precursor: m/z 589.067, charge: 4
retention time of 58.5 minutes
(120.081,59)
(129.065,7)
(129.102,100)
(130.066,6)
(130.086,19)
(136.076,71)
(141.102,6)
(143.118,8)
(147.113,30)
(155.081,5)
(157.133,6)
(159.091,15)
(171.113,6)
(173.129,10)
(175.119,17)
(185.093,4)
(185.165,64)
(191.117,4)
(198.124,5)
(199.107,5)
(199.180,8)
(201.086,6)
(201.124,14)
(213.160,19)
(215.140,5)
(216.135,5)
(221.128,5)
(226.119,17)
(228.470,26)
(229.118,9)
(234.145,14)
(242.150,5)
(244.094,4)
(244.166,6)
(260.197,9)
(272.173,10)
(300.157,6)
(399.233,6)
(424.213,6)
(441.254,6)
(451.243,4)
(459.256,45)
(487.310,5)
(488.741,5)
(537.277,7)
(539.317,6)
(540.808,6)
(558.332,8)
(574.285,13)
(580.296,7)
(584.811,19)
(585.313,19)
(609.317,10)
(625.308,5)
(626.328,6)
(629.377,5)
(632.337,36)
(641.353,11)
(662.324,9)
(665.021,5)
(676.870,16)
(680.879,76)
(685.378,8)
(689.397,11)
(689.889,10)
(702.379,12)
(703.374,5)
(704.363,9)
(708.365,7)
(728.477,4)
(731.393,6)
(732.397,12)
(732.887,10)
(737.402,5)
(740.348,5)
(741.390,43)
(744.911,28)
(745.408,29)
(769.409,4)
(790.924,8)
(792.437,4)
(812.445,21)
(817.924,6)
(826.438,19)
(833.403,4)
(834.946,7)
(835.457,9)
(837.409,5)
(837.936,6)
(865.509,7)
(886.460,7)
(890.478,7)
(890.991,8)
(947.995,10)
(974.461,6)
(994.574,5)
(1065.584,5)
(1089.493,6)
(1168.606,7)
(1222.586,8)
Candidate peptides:
1) FFRIPFIRPADQYKDPQSK: 99%
Modifications: none; Chemical formula: C111H165N29O28; Monoisotopic mass: 2352.2379 Da; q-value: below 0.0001; Protein's organism: Homo sapiens; Measured neutral mass: 2352.239 Da
Marked peaks: 147.11 y1 +K | 234.15 y2 +S | 459.26 y4 +PQ | 574.29 y5 +D | 702.38 y6 +K | 451.24 b3 +FFR | 539.32 b8²⁺ | 680.88 b11²⁺ +PAD | 744.91 b12²⁺ +Q | 826.44 b13²⁺ +Y | 890.48 b14²⁺ +K | 948.00 b15²⁺ +D | 632.34 b15³⁺ | 129.10 y1-H2O | 130.09 y1-NH3 | 216.14 y2-H2O | 441.25 y4-H2O | 221.13 y4-H2O²⁺ | 424.21 y7-H2O²⁺ | 488.74 y8-NH3²⁺ | 837.94 y14-H2O²⁺ | 886.46 y15-H2O²⁺ | 817.92 b13-NH3²⁺ | 584.81 prec-NH3⁴⁺ | 120.08 imm. F | 136.08 imm. Y | 745.41 b12²⁺ isotope

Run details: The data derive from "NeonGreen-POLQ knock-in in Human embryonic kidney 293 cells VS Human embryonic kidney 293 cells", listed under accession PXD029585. The sample was prepared from Homo sapiens. Digestion: trypsin. Precursors were fragmented using HCD; instrument: Orbitrap Exploris 480.